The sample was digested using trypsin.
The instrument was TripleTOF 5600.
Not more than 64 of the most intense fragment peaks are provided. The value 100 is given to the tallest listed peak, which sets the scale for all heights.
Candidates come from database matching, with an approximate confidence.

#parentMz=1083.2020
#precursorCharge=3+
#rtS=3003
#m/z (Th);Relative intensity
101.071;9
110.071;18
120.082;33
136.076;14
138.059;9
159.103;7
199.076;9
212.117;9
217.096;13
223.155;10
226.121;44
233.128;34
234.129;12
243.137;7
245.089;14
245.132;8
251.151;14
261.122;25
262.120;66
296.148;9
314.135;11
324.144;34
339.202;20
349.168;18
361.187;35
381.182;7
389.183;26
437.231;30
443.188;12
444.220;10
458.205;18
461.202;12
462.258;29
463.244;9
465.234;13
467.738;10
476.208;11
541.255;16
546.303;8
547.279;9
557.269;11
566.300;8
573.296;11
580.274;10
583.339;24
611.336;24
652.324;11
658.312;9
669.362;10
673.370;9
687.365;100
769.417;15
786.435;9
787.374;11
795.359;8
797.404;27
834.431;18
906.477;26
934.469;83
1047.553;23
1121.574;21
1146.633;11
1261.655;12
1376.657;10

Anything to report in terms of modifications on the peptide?
No.

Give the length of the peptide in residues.
Peptide length = 27 residues.

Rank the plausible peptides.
{"FNVLHWHIVDDQSFPYQSVTFPQLSDK": 0.99}

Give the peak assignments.
| m/z | ion |
|---|---|
| 349.168 | y3 |
| 462.258 | y4 |
| 687.365 | y6 |
| 834.431 | y7 |
| 1121.574 | y10 |
| 262.120 | b2 |
| 361.187 | b3 |
| 611.336 | b5 |
| 797.404 | b6 |
| 934.469 | b7 |
| 467.738 | b7^2 |
| 1047.553 | b8 |
| 1146.633 | b9 |
| 1261.655 | b10 |
| 1376.657 | b11 |
| 573.296 | y5-17 |
| 669.362 | y6-18 |
| 245.089 | b2-17 |
| 787.374 | b13-18^2 |
| 583.339 | a5 |
| 769.417 | a6 |
| 906.477 | a7 |
| 223.155 | int. LH-28 |
| 226.121 | int. PQ |
| 233.128 | int. PY-28 |
| 251.151 | int. LH |
| 261.122 | int. PY |
| 296.148 | int. HW-28 |
| 324.144 | int. HW |
| 339.202 | int. PQL |
| 389.183 | int. PYQ |
| 437.231 | int. LHW |
| 461.202 | int. HWH |
| 101.071 | immonium Q |
| 110.071 | immonium H |
| 120.082 | immonium F |
| 136.076 | immonium Y |